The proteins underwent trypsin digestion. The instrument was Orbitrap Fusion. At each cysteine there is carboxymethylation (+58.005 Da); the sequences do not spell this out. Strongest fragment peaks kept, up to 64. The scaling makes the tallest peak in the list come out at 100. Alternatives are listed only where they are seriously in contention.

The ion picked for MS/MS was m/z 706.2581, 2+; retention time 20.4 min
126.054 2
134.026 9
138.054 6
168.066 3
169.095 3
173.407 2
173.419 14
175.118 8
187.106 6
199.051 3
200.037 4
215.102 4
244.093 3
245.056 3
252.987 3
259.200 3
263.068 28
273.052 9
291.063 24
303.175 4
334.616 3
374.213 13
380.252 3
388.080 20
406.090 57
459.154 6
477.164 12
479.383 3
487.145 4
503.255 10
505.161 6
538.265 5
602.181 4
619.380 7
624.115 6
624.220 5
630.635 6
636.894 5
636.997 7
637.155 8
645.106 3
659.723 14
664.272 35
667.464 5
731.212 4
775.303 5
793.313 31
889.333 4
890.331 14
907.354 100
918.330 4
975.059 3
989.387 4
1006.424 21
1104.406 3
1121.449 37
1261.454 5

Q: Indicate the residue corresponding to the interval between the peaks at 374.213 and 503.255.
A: The spacing comes out at 129.042. That corresponds to glutamate (E), residue mass 129.043.

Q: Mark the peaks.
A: {"y(1)": 175.118, "y(2)": 303.175, "y(3)": 374.213, "y(4)": 503.255, "y(5)": 664.272, "y(6)": 793.313, "y(7)": 907.354, "y(8)": 1006.424, "y(9)": 1121.449, "b(2)": 291.063, "b(3)": 406.090, "b(4)": 505.161, "y(6)-H2O": 775.303, "y(7)-NH3": 890.331, "y(8)-NH3": 989.387, "b(2)-H2O": 273.052, "b(3)-H2O": 388.080, "b(4)-H2O": 487.145, "b(6)-NH3": 731.212, "a(1)": 134.026, "a(2)": 263.068, "a(4)": 477.164, "int(DV-CO)": 187.106, "int(DV)": 215.102, "int(NE)": 244.093}

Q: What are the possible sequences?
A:
1. CEDVNECEAQR 99%

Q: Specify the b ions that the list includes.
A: b2, b3 and b4.

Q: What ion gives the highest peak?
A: The peak at m/z 907.354 is assigned to y(7), which represents the last 7 residues (NECEAQR), charge 1+.